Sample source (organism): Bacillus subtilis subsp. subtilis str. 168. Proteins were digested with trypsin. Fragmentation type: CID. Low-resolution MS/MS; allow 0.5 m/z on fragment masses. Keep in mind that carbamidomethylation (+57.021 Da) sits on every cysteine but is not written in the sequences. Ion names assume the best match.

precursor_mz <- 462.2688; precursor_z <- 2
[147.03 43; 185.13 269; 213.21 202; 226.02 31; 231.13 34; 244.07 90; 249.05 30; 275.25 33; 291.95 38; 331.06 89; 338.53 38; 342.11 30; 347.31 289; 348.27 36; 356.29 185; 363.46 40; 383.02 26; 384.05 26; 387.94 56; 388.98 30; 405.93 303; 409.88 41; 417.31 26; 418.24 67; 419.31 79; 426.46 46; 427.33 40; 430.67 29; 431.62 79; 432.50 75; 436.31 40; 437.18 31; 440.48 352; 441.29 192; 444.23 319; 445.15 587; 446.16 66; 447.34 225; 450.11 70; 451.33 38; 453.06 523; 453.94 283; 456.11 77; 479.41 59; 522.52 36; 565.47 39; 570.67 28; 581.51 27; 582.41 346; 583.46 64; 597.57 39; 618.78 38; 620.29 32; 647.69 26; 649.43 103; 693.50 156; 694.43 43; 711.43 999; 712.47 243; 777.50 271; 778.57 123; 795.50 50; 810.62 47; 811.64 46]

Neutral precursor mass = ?
The m/z less the proton mass (1.00728), all multiplied by 2, is 922.523 Da.

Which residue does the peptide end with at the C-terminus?
Residue: lysine (K).

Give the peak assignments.
185.13 (a2), 213.21 (b2), 275.25 (y2), 347.31 (y6-H2O^2+), 356.29 (y6^2+), 405.93 (y7^2+), 445.15 (y4), 446.16 (y4 isotope), 453.06 (prec-H2O^2+), 479.41 (b4), 582.41 (y5), 583.46 (y5 isotope), 649.43 (b6), 693.50 (y6-H2O), 711.43 (y6), 712.47 (y6 isotope), 777.50 (b7), 778.57 (b7 isotope)

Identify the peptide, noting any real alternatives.
LVEHGLQK (prob. 99%)